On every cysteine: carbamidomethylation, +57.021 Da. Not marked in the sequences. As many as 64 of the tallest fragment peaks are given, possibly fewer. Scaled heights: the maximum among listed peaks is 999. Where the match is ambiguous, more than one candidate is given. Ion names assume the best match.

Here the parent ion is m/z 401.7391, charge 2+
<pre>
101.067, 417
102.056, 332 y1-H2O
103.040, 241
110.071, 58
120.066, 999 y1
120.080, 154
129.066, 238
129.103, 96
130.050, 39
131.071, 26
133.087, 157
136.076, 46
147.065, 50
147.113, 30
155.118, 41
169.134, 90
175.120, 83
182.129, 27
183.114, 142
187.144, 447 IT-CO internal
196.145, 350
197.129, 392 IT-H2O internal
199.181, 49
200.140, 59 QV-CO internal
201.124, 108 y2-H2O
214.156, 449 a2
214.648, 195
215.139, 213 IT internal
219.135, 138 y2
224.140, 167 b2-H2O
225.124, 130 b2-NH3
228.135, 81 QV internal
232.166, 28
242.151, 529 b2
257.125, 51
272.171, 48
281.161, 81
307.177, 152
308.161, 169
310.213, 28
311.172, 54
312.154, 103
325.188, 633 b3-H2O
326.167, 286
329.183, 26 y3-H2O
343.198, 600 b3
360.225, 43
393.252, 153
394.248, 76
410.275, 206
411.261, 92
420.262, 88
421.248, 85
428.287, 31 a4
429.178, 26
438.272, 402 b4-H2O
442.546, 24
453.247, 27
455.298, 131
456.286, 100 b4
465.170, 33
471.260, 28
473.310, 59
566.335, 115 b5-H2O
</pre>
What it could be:
1. QITIQVT (secure, 98%)
Elemental formula: C35H63N9O12 | Calculated mass: 801.4596 Da | Matched intensity: 56% | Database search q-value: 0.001 | Protein: Beta-galactosidase (lacZ, A0A0B7GXG2) | Location: 749-755

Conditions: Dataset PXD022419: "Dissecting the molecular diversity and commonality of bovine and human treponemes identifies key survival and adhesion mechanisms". Conditions of this sample: material: cell pellet. The protease used was trypsin. Spectrometer: Q Exactive.